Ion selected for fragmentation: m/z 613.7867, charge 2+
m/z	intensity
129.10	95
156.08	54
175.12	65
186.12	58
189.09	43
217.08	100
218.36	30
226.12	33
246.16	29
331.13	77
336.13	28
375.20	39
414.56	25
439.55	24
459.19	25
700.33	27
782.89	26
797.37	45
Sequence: SENVPAGSIESH
Confidence: 90%
Could also be: n/a
Modifications: none | Elemental formula: C50H79N15O21 | Calculated monoisotopic mass: 1225.5575 Da | Mass error: +1.1 ppm | Explained intensity: 46% | Bonds covered: 5 of 11 | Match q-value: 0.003 | Observed mass: 1225.559 Da
Interpreted peaks:
217.08 b2
331.13 b3
156.08 y1
797.37 y8
189.09 a2
226.12 int. PAG
700.33 y7

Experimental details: Recorded for this sample: material: conidial surface peptides (trypsin shaving); medium: potato dextrose agar. Proteolytic enzyme: trypsin. What were the spectra measured on? Q Exactive HF.